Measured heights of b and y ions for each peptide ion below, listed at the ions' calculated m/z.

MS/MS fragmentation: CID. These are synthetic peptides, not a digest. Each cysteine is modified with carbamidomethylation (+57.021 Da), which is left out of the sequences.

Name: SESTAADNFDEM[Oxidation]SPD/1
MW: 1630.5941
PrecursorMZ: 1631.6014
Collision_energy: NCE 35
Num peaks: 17
547.24 4 b6
594.21 7 y5
662.26 4 b7
709.23 8 y6
776.31 8 b8
856.30 11 y7
923.37 23 b9
970.35 42 y8
1038.40 39 b10
1085.37 16 y9
1156.41 28 y10
1167.44 37 b11
1227.45 18 y11
1314.48 33 b12
1328.49 21 y12
1401.51 100 b13
1415.53 35 y13

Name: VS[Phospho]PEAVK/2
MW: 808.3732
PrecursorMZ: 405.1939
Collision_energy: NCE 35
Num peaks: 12
147.11 13 y1
246.18 7 y2
267.07 50 b2
272.16 10 y5^2
317.22 10 y3
364.13 3 b3
446.26 4 y4
493.17 5 b4
543.31 100 y5
564.21 5 b5
663.27 4 b6
710.31 13 y6

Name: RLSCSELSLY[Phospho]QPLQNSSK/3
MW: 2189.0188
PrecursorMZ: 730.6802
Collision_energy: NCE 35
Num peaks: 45
234.14 2 y2
259.13 2 b4^2
270.19 3 b2
282.14 2 y5^2
302.65 9 b5^2
321.18 3 y3
338.68 6 y6^2
357.22 11 b3
367.17 2 b6^2
387.21 23 y7^2
423.71 5 b7^2
435.22 19 y4
451.24 15 y8^2
467.23 7 b8^2
517.26 6 b4
523.77 7 b9^2
563.28 24 y5
572.76 25 y9^2
604.29 6 b5
629.30 29 y10^2
645.28 70 b10^2
672.81 34 y11^2
676.36 20 y6
709.31 100 b11^2
757.84 9 b12^2
773.42 96 y7
793.88 5 y13^2
814.38 33 b13^2
837.39 2 y14^2
846.41 20 b7
878.41 16 b14^2
901.47 31 y8
917.41 6 y15^2
933.45 22 b8
935.43 16 b15^2
960.92 3 y16^2
978.95 11 b16^2
1017.47 2 y17^2
1022.46 14 b17^2
1046.53 28 b9
1144.50 27 y9
1257.59 4 y10
1289.56 13 b10
1344.62 3 y11
1417.62 10 b11

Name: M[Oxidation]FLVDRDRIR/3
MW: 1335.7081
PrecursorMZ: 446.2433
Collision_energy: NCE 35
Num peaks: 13
175.12 15 y1
222.66 31 y3^2
288.20 23 y2
295.11 8 b2
358.22 69 y5^2
408.20 15 b3
415.73 100 y6^2
465.27 15 y7^2
521.81 46 y8^2
525.26 15 b8^2
559.33 8 y4
581.81 15 b9^2
622.29 8 b5

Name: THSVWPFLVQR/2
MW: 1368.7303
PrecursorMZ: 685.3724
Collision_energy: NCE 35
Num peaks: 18
239.11 31 b2
303.18 2 y2
326.15 10 b3
402.25 5 y3
425.21 16 b4
515.33 3 y4
611.29 38 b5
634.85 14 y10^2
662.40 7 y5
708.35 3 b6
759.45 100 y6
855.41 2 b7
945.53 97 y7
968.50 7 b8
1044.60 40 y8
1067.57 3 b9
1131.63 97 y9
1195.63 3 b10

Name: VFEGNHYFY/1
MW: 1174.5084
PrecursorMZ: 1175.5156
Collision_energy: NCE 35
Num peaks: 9
547.25 2 b5
629.27 8 y4
684.31 30 b6
743.31 1 y5
800.34 9 y6
847.37 100 b7
929.38 6 y7
994.44 94 b8
1076.45 3 y8

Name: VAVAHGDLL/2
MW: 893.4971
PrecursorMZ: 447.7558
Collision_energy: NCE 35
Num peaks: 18
132.10 12 y1
171.11 24 b2
245.19 14 y2
270.18 6 b3
313.17 1 y6^2
325.67 3 b7^2
341.22 1 b4
362.70 10 y7^2
382.21 22 b8^2
398.22 1 y8^2
417.23 3 y4
478.28 5 b5
554.29 5 y5
625.33 20 y6
650.33 25 b7
724.40 74 y7
763.41 100 b8
795.44 15 y8

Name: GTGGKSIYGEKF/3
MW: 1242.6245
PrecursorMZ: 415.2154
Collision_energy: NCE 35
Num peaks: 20
159.08 9 b2
166.09 2 y1
201.11 2 b5^2
240.63 3 y4^2
294.18 1 y2
301.17 3 b7^2
322.16 22 y5^2
378.70 2 y6^2
382.70 7 b8^2
401.21 3 b5
423.22 2 y3
475.73 2 b10^2
480.25 28 y4
486.26 2 y8^2
488.25 1 b6
514.77 3 y9^2
539.78 5 b11^2
543.28 100 y10^2
601.33 11 b7
643.31 13 y5

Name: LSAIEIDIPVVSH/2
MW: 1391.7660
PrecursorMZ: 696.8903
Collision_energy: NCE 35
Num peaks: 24
243.11 4 y2
272.16 8 b3
342.18 3 y3
383.71 2 y7^2
385.24 12 b4
441.25 2 y4
504.77 2 y9^2
514.29 31 b5
538.30 97 y5
561.31 6 y10^2
596.83 8 y11^2
627.37 34 b6
640.35 4 y12^2
651.38 29 y6
742.40 32 b7
766.41 100 y7
855.48 45 b8
879.49 77 y8
1008.54 92 y9
1051.60 4 b10
1121.62 13 y10
1150.67 5 b11
1192.66 5 y11
1237.70 1 b12

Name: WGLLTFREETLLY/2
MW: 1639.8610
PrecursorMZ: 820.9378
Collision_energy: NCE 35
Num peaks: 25
295.17 7 y2
357.19 3 b3
408.25 1 y3
470.28 2 b4
509.30 2 y4
566.79 4 b9^2
571.32 5 b5
586.30 2 y9^2
617.32 14 b10^2
638.34 7 y5
642.85 5 y10^2
673.86 73 b11^2
699.39 3 y11^2
718.39 2 b6
730.40 100 b12^2
874.49 5 b7
923.48 4 y7
1003.54 4 b8
1070.55 7 y8
1132.58 11 b9
1171.60 11 y9
1233.63 10 b10
1284.68 4 y10
1346.71 29 b11
1459.79 2 b12

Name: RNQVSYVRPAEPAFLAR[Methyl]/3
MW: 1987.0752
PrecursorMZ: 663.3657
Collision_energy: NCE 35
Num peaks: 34
189.13 7 y1
271.15 1 b2
344.71 3 y6^2
373.26 3 y3
399.21 3 b3
409.23 1 y7^2
493.28 16 y9^2
498.28 5 b4
502.28 46 b8^2
520.32 5 y4
550.80 2 b9^2
571.33 5 y10^2
585.31 7 b5
586.32 10 b10^2
591.36 4 y5
620.86 4 y11^2
650.84 76 b11^2
688.41 74 y6
699.37 1 b12^2
702.39 3 y12^2
734.89 22 b13^2
745.91 10 y13^2
748.37 13 b6
795.44 9 y14^2
808.42 48 b14^2
817.46 9 y7
847.44 18 b7
859.47 16 y15^2
864.96 33 b15^2
888.49 6 y8
900.48 100 b16^2
916.49 48 y16^2
985.55 75 y9
1003.54 1 b8

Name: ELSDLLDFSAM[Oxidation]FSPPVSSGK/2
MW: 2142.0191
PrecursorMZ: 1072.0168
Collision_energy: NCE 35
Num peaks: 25
378.20 9 y4
558.28 2 b5
574.32 5 y6
671.36 100 b6
758.40 26 y8
786.39 5 b7
905.47 15 y9
907.44 1 y17^2
933.46 10 b8
950.95 3 y18^2
1007.50 2 y19^2
1020.49 5 b9
1052.51 17 y10
1091.53 3 b10
1123.55 16 y11
1210.58 30 y12
1238.56 7 b11
1357.65 16 y13
1385.63 15 b12
1472.66 79 b13
1569.71 1 b14
1585.76 7 y15
1765.84 14 b16
1852.87 3 b17
1939.90 3 b18

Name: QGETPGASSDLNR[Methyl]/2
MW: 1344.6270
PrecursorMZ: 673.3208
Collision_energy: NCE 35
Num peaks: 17
303.18 2 y2
315.13 5 b3
353.18 2 y6^2
416.18 18 b4
417.21 1 y8^2
516.26 11 y10^2
531.29 3 y4
609.29 2 y12^2
618.32 11 y5
641.29 6 b7
705.35 29 y6
728.32 1 b8
776.39 6 y7
833.41 9 y8
930.38 100 b10
1031.51 16 y10
1160.55 2 y11